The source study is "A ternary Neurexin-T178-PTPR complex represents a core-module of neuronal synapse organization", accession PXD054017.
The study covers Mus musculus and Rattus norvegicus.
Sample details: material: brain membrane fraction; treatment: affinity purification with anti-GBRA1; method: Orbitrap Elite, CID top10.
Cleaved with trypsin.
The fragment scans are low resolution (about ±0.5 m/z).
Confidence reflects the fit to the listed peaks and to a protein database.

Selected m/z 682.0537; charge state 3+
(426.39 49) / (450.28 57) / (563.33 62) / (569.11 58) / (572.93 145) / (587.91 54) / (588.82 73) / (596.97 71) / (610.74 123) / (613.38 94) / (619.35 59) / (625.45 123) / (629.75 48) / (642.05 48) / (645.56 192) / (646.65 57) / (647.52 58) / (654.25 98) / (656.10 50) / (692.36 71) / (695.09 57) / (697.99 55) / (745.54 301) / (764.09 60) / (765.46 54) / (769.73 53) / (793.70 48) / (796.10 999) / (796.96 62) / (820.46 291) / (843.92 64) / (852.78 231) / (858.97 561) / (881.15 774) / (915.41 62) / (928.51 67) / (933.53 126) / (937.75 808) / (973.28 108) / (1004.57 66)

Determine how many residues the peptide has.
Residues: 19.

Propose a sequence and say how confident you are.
{"VALGITTVLTM[Oxidation]TTISTHLR": "99%"}

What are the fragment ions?
- 613.38: y5
- 928.51: y8
- 588.82: y10(2+)
- 645.56: y11(2+)
- 695.09: y12(2+)
- 745.54: y13(2+)
- 796.10: y14(2+)
- 852.78: y15(2+)
- 881.15: y16(2+)
- 937.75: y17(2+)
- 625.45: y17(3+)
- 973.28: y18(2+)